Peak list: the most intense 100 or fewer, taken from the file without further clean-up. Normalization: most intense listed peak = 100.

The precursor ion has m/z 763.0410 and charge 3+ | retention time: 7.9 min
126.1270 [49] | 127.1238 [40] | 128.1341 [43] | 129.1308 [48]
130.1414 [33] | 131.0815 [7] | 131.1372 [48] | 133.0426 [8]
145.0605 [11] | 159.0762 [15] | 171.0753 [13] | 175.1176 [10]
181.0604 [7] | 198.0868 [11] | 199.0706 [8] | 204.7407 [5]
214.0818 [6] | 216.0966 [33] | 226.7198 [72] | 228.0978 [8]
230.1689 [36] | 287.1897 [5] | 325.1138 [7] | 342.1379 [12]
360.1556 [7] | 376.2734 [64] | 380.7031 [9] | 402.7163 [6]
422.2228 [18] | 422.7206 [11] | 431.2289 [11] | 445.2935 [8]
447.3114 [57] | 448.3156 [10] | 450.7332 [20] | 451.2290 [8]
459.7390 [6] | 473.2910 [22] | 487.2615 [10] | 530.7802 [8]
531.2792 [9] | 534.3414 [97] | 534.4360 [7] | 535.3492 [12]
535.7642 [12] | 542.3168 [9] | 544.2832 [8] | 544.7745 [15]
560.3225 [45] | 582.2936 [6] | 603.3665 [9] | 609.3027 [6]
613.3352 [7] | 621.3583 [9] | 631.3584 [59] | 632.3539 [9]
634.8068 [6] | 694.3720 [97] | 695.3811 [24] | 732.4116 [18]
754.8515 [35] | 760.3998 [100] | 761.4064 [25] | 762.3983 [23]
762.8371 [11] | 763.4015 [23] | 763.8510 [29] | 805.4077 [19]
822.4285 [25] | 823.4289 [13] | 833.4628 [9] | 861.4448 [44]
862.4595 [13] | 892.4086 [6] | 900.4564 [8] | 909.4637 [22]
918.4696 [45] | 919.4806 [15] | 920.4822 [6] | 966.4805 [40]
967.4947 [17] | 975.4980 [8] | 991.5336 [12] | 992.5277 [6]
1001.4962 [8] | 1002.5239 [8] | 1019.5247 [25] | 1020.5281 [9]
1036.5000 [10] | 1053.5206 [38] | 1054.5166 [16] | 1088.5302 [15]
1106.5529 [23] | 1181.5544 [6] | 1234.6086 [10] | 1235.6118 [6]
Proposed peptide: (+229.16)-GSVSAETGTSQSGSQC(+57.02)SAK(+229.16) [very high]
PTMs: a TMT 6/10/11-plex tag on the N-terminus, carbamidomethylation on C16 and a TMT 6/10/11-plex tag on K19
Elemental formula: C85[13C]8H157N25[15N]2O37S
Theoretical neutral mass: 2286.1163 Da
Mass error: -6.6 ppm
Bonds covered: 17 of 18
Fragment assignments: [(376.2734, "y1"), (447.3114, "y2"), (534.3414, "y3"), (694.3720, "y4"), (822.4285, "y5"), (909.4637, "y6"), (966.4805, "y7"), (1053.5206, "y8"), (634.8068, "y10 2+"), (287.1897, "b1"), (473.2910, "b3"), (560.3225, "b4"), (631.3584, "b5"), (760.3998, "b6"), (861.4448, "b7"), (918.4696, "b8"), (1019.5247, "b9"), (1106.5529, "b10"), (1234.6086, "b11"), (805.4077, "y5-NH3"), (402.7163, "y5-H2O 2+"), (1036.5000, "y8-NH3"), (582.2936, "y9-H2O 2+"), (542.3168, "b4-H2O"), (900.4564, "b8-H2O"), (1001.4962, "b9-H2O"), (1088.5302, "b10-H2O"), (445.2935, "a3"), (603.3665, "a5"), (732.4116, "a6"), (833.4628, "a7"), (991.5336, "a9"), (131.0815, "int(SA-CO)"), (145.0605, "int(SG)"), (159.0762, "int(SA)"), (198.0868, "int(SQ-H2O)"), (216.0966, "int(SQ)"), (360.1556, "int(SQSG)"), (133.0426, "imm. C(cam)"), (230.1689, "intact tag"), (126.1270, "reporter ion"), (127.1238, "reporter ion"), (128.1341, "reporter ion"), (129.1308, "reporter ion"), (130.1414, "reporter ion"), (131.1372, "reporter ion"), (448.3156, "y2 13C"), (535.3492, "y3 13C"), (632.3539, "b5 13C"), (695.3811, "y4 13C"), (761.4064, "b6 13C"), (762.3983, "b6 13C2"), (763.4015, "b6 13C3"), (823.4289, "y5 13C"), (862.4595, "b7 13C"), (919.4806, "b8 13C"), (920.4822, "b8 13C2"), (967.4947, "y7 13C"), (992.5277, "a9 13C"), (1020.5281, "b9 13C"), (1054.5166, "y8 13C"), (1235.6118, "b11 13C")]

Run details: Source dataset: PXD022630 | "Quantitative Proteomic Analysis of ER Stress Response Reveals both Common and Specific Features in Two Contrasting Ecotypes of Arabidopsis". Derived from Arabidopsis thaliana. Sample conditions: material: whole seedlings. enzyme=trypsin. Fragmentation was carried out by HCD, with Q Exactive as the instrument.